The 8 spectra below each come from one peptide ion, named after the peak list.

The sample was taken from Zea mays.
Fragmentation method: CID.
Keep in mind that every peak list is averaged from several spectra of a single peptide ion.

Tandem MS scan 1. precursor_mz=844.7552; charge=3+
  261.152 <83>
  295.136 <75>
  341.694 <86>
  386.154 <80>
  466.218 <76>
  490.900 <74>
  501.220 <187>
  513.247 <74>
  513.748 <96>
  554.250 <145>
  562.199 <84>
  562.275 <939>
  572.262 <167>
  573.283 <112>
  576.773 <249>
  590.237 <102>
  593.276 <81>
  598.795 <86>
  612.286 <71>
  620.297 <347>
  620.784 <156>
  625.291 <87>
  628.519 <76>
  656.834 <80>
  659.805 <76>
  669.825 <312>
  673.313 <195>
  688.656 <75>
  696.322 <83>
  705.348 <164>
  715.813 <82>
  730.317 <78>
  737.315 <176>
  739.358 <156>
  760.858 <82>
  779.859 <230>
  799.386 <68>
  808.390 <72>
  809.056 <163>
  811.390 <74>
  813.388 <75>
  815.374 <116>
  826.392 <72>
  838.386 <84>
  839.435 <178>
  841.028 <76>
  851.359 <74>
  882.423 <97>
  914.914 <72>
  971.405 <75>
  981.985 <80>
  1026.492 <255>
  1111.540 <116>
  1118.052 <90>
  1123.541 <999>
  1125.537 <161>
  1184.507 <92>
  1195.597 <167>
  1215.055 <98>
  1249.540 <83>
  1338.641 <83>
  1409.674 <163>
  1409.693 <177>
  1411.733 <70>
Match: SVQADAPAAAAASGAVAPPPPNDMTVR (prob. 90%)
Formula: C107H174N32O37S
Calculated mass: 2531.2438 Da
Stretches of unproven order: S1-D5, P7-A9, A11-S13, G14-V16, P19-R27
Fragment assignments:
  261.152 <83> ?
  295.136 <75> ?
  341.694 <86> ?
  386.154 <80> ?
  466.218 <76> ?
  490.900 <74> ?
  501.220 <187> b5
  513.247 <74> ?
  513.748 <96> y9++
  554.250 <145> b6-H2O
  562.199 <84> ?
  562.275 <939> y10++
  572.262 <167> b6
  573.283 <112> ?
  576.773 <249> ?
  590.237 <102> ?
  593.276 <81> ?
  598.795 <86> ?
  612.286 <71> ?
  620.297 <347> ?
  620.784 <156> ?
  625.291 <87> ?
  628.519 <76> ?
  656.834 <80> ?
  659.805 <76> ?
  669.825 <312> ?
  673.313 <195> ?
  688.656 <75> ?
  696.322 <83> ?
  705.348 <164> ?
  715.813 <82> ?
  730.317 <78> ?
  737.315 <176> ?
  739.358 <156> ?
  760.858 <82> ?
  779.859 <230> ?
  799.386 <68> ?
  808.390 <72> ?
  809.056 <163> ?
  811.390 <74> b9
  813.388 <75> ?
  815.374 <116> y7-NH3
  826.392 <72> ?
  838.386 <84> ?
  839.435 <178> ?
  841.028 <76> ?
  851.359 <74> ?
  882.423 <97> b10
  914.914 <72> ?
  971.405 <75> ?
  981.985 <80> ?
  1026.492 <255> y9
  1111.540 <116> b13
  1118.052 <90> ?
  1123.541 <999> y10
  1125.537 <161> ?
  1184.507 <92> ?
  1195.597 <167> ?
  1215.055 <98> ?
  1249.540 <83> ?
  1338.641 <83> b16
  1409.674 <163> ?
  1409.693 <177> b17
  1411.733 <70> ?

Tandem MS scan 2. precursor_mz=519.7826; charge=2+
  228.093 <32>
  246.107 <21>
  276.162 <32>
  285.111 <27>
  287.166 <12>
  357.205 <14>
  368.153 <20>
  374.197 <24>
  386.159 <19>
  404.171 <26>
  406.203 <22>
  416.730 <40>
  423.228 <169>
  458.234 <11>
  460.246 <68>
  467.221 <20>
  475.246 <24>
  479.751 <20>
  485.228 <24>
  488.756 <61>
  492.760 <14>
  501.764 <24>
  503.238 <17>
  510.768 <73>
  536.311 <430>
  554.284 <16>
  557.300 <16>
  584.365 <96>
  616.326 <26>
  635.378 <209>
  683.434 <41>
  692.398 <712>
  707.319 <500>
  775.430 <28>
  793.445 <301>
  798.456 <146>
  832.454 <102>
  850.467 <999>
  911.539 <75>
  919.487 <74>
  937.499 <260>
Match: TSGTGVLFTR (prob. 99%)
Formula: C45H75N13O15
Calculated mass: 1037.5506 Da
Stretches of unproven order: T9-R10
Fragment assignments:
  228.093 <32> b3-H2O
  246.107 <21> b3
  276.162 <32> y2
  285.111 <27> ?
  287.166 <12> ?
  357.205 <14> ?
  368.153 <20> ?
  374.197 <24> ?
  386.159 <19> b5-H2O
  404.171 <26> b5
  406.203 <22> y3-NH3
  416.730 <40> y8-H2O++
  423.228 <169> y3
  458.234 <11> ?
  460.246 <68> y9-H2O++
  467.221 <20> ?
  475.246 <24> a6
  479.751 <20> ?
  485.228 <24> b6-H2O
  488.756 <61> ?
  492.760 <14> ?
  501.764 <24> ?
  503.238 <17> b6
  510.768 <73> prec-H2O++
  536.311 <430> y4
  554.284 <16> ?
  557.300 <16> ?
  584.365 <96> ?
  616.326 <26> b7
  635.378 <209> y5
  683.434 <41> ?
  692.398 <712> y6
  707.319 <500> ?
  775.430 <28> y7-H2O
  793.445 <301> y7
  798.456 <146> ?
  832.454 <102> y8-H2O
  850.467 <999> y8
  911.539 <75> ?
  919.487 <74> y9-H2O
  937.499 <260> y9

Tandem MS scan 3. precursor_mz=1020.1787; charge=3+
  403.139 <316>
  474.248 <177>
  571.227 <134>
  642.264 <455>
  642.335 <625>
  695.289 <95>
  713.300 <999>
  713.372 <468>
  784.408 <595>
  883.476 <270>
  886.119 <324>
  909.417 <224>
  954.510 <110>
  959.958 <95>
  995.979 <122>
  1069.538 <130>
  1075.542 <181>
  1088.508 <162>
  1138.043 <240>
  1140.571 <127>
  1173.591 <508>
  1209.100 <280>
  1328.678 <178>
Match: SDAEPAAAPVPETKPVAESAADAVAAPAPETK (prob. 90%)
Formula: C132H212N34O49
Calculated mass: 3057.5142 Da
Stretches of unproven order: S1-E4, P5-A6, P9-V10, P11-A20, P27-A28, P29-K32
Fragment assignments:
  403.139 <316> b4
  474.248 <177> y4
  571.227 <134> b6
  642.264 <455> b7
  642.335 <625> y6
  695.289 <95> b8-H2O
  713.300 <999> b8
  713.372 <468> y7
  784.408 <595> y8
  883.476 <270> y9
  886.119 <324> ?
  909.417 <224> b10
  954.510 <110> y10
  959.958 <95> b20++
  995.979 <122> ?
  1069.538 <130> y11
  1075.542 <181> y22++
  1088.508 <162> b23++
  1138.043 <240> b24++
  1140.571 <127> y12
  1173.591 <508> ?
  1209.100 <280> ?
  1328.678 <178> y28++

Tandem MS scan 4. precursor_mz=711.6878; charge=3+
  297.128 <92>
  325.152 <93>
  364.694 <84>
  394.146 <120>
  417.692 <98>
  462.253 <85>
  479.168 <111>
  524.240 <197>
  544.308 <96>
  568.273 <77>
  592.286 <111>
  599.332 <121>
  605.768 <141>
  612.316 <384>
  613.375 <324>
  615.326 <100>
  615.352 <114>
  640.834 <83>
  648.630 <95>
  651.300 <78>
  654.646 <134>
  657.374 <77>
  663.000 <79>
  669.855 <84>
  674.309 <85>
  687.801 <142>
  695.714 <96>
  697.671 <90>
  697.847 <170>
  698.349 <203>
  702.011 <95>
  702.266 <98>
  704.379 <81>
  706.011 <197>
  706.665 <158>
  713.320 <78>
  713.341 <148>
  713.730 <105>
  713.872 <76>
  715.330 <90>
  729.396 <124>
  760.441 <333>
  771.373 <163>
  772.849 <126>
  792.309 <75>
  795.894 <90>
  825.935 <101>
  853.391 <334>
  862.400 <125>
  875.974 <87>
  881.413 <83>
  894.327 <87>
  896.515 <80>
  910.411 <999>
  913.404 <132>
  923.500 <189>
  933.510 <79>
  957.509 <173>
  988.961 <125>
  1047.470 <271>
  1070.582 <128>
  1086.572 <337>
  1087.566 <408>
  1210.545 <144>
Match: RLPVFFYYHGGGFC(+57.02)IGSR (prob. 99%)
Formula: C101H141N27O23S
Calculated mass: 2132.0414 Da
Stretches of unproven order: L2-F5, C14-R18
Fragment assignments:
  297.128 <92> ?
  325.152 <93> ?
  364.694 <84> ?
  394.146 <120> ?
  417.692 <98> ?
  462.253 <85> b7++
  479.168 <111> ?
  524.240 <197> y10++
  544.308 <96> ?
  568.273 <77> ?
  592.286 <111> y5
  599.332 <121> ?
  605.768 <141> y11++
  612.316 <384> b9++
  613.375 <324> b5
  615.326 <100> ?
  615.352 <114> ?
  640.834 <83> b10++
  648.630 <95> ?
  651.300 <78> ?
  654.646 <134> ?
  657.374 <77> ?
  663.000 <79> ?
  669.855 <84> ?
  674.309 <85> ?
  687.801 <142> ?
  695.714 <96> ?
  697.671 <90> ?
  697.847 <170> b12++
  698.349 <203> b12++ isotope
  702.011 <95> ?
  702.266 <98> ?
  704.379 <81> ?
  706.011 <197> prec-NH3+++
  706.665 <158> ?
  713.320 <78> ?
  713.341 <148> ?
  713.730 <105> ?
  713.872 <76> ?
  715.330 <90> ?
  729.396 <124> ?
  760.441 <333> b6
  771.373 <163> b13++
  772.849 <126> ?
  792.309 <75> ?
  795.894 <90> ?
  825.935 <101> ?
  853.391 <334> y8
  862.400 <125> ?
  875.974 <87> ?
  881.413 <83> ?
  894.327 <87> ?
  896.515 <80> ?
  910.411 <999> y9
  913.404 <132> ?
  923.500 <189> b7
  933.510 <79> ?
  957.509 <173> ?
  988.961 <125> y17++
  1047.470 <271> y10
  1070.582 <128> ?
  1086.572 <337> b8
  1087.566 <408> b8 isotope
  1210.545 <144> y11

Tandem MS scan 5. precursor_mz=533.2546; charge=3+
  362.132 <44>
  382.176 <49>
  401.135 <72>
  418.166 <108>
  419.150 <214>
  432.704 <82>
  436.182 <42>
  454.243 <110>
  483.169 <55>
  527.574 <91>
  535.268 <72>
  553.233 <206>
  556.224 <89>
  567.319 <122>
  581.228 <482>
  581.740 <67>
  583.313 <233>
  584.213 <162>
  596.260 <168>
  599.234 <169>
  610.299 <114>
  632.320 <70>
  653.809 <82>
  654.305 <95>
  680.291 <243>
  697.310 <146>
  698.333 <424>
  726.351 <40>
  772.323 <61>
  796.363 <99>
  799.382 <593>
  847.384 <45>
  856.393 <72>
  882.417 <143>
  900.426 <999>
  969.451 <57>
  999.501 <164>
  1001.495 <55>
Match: QYSGYVTTDEHLGK (prob. 99%)
Formula: C70H104N18O25
Calculated mass: 1596.7420 Da
Stretches of unproven order: Q1-Y2, E10-G13
Fragment assignments:
  362.132 <44> b3-NH3
  382.176 <49> ?
  401.135 <72> ?
  418.166 <108> b4-H2O
  419.150 <214> b4-NH3
  432.704 <82> ?
  436.182 <42> b4
  454.243 <110> ?
  483.169 <55> ?
  527.574 <91> prec-NH3+++
  535.268 <72> ?
  553.233 <206> ?
  556.224 <89> ?
  567.319 <122> ?
  581.228 <482> b5-H2O
  581.740 <67> ?
  583.313 <233> y5
  584.213 <162> ?
  596.260 <168> ?
  599.234 <169> b5
  610.299 <114> y11++
  632.320 <70> ?
  653.809 <82> y12++
  654.305 <95> y12++ isotope
  680.291 <243> b6-H2O
  697.310 <146> ?
  698.333 <424> b6
  726.351 <40> b13++
  772.323 <61> ?
  796.363 <99> ?
  799.382 <593> b7
  847.384 <45> ?
  856.393 <72> ?
  882.417 <143> b8-H2O
  900.426 <999> b8
  969.451 <57> ?
  999.501 <164> y9
  1001.495 <55> ?

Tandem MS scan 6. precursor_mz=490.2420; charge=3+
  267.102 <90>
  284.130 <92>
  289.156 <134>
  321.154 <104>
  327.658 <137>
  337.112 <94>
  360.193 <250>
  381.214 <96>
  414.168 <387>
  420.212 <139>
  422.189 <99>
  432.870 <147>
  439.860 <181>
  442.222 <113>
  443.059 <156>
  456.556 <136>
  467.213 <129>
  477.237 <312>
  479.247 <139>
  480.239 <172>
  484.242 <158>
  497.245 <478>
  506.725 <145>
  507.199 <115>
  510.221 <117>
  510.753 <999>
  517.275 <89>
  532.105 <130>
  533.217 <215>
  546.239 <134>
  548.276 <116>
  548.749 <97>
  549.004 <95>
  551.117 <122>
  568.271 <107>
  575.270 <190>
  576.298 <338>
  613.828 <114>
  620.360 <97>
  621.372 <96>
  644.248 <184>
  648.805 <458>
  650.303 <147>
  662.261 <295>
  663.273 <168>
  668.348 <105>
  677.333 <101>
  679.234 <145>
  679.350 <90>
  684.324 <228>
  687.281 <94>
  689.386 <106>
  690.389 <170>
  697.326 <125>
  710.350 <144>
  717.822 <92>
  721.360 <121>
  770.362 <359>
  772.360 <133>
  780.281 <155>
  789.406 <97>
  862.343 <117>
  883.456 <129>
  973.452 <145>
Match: TAFEHIC(+57.02)IHAGGR (prob. 99%)
Formula: C63H97N21O18S
Calculated mass: 1467.7041 Da
Stretches of unproven order: C7-I8, G11-R13
Fragment assignments:
  267.102 <90> ?
  284.130 <92> ?
  289.156 <134> y3
  321.154 <104> ?
  327.658 <137> ?
  337.112 <94> ?
  360.193 <250> y4
  381.214 <96> ?
  414.168 <387> internal-FEH
  420.212 <139> ?
  422.189 <99> ?
  432.870 <147> y11+++
  439.860 <181> ?
  442.222 <113> y8++
  443.059 <156> ?
  456.556 <136> y12+++
  467.213 <129> ?
  477.237 <312> ?
  479.247 <139> ?
  480.239 <172> ?
  484.242 <158> prec-H2O+++
  497.245 <478> y5
  506.725 <145> ?
  507.199 <115> ?
  510.221 <117> ?
  510.753 <999> y9++
  517.275 <89> ?
  532.105 <130> ?
  533.217 <215> ?
  546.239 <134> b9-H2O++
  548.276 <116> ?
  548.749 <97> ?
  549.004 <95> ?
  551.117 <122> ?
  568.271 <107> ?
  575.270 <190> y10++
  576.298 <338> ?
  613.828 <114> ?
  620.360 <97> ?
  621.372 <96> ?
  644.248 <184> ?
  648.805 <458> y11++
  650.303 <147> ?
  662.261 <295> ?
  663.273 <168> ?
  668.348 <105> ?
  677.333 <101> ?
  679.234 <145> ?
  679.350 <90> ?
  684.324 <228> y12++
  687.281 <94> ?
  689.386 <106> ?
  690.389 <170> ?
  697.326 <125> ?
  710.350 <144> ?
  717.822 <92> ?
  721.360 <121> ?
  770.362 <359> y7
  772.360 <133> ?
  780.281 <155> ?
  789.406 <97> ?
  862.343 <117> ?
  883.456 <129> y8
  973.452 <145> ?

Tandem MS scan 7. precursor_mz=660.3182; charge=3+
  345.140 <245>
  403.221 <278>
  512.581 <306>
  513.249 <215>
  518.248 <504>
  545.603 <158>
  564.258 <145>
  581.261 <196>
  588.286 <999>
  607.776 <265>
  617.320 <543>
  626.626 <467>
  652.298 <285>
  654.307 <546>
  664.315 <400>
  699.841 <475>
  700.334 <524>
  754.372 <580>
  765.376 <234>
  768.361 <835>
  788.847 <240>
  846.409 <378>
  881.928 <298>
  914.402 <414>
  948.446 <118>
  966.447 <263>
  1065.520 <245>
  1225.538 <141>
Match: TDAGVHALSNVC(+57.02)HVDVER (prob. 99%)
Formula: C81H131N27O29S
Calculated mass: 1977.9327 Da
Stretches of unproven order: V16-R18
Fragment assignments:
  345.140 <245> b4
  403.221 <278> y3
  512.581 <306> ?
  513.249 <215> ?
  518.248 <504> y4
  545.603 <158> ?
  564.258 <145> y9++
  581.261 <196> b6
  588.286 <999> y16+++
  607.776 <265> y10++
  617.320 <543> y5
  626.626 <467> y17+++
  652.298 <285> b7
  654.307 <546> prec-H2O+++
  664.315 <400> y11++
  699.841 <475> y12++
  700.334 <524> y12++ isotope
  754.372 <580> y6
  765.376 <234> b8
  768.361 <835> y13++
  788.847 <240> b15++
  846.409 <378> y15++
  881.928 <298> y16++
  914.402 <414> y7
  948.446 <118> b10-H2O
  966.447 <263> b10
  1065.520 <245> b11
  1225.538 <141> b12

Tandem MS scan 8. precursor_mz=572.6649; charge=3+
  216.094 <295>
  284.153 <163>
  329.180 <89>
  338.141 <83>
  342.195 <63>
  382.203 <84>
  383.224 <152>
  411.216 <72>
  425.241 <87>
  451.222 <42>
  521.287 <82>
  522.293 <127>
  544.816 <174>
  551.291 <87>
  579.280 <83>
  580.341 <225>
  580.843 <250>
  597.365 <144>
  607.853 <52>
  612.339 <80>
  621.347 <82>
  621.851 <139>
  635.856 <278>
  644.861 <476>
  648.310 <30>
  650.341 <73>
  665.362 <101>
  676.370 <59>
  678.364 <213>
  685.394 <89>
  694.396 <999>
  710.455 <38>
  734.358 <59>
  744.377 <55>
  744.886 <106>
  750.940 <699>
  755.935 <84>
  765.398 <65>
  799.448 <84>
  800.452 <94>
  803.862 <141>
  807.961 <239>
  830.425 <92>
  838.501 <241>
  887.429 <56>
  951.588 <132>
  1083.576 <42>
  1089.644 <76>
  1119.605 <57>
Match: TNIVEAHIQLHSLLK (prob. 99%)
Formula: C77H130N22O22
Calculated mass: 1714.9730 Da
Stretches of unproven order: H11-K15
Fragment assignments:
  216.094 <295> b2
  284.153 <163> ?
  329.180 <89> b3
  338.141 <83> internal-EAH
  342.195 <63> internal-IVE
  382.203 <84> ?
  383.224 <152> ?
  411.216 <72> b4-NH3
  425.241 <87> ?
  451.222 <42> internal-EAHI
  521.287 <82> ?
  522.293 <127> ?
  544.816 <174> y9++
  551.291 <87> b10-H2O++
  579.280 <83> ?
  580.341 <225> y10++
  580.843 <250> y10++ isotope
  597.365 <144> y5
  607.853 <52> ?
  612.339 <80> ?
  621.347 <82> ?
  621.851 <139> ?
  635.856 <278> y11-H2O++
  644.861 <476> y11++
  648.310 <30> ?
  650.341 <73> ?
  665.362 <101> ?
  676.370 <59> ?
  678.364 <213> ?
  685.394 <89> y12-H2O++
  694.396 <999> y12++
  710.455 <38> y6
  734.358 <59> ?
  744.377 <55> ?
  744.886 <106> ?
  750.940 <699> y13++
  755.935 <84> ?
  765.398 <65> b7
  799.448 <84> y14-NH3++
  800.452 <94> ?
  803.862 <141> ?
  807.961 <239> y14++
  830.425 <92> ?
  838.501 <241> y7
  887.429 <56> ?
  951.588 <132> y8
  1083.576 <42> ?
  1089.644 <76> ?
  1119.605 <57> b10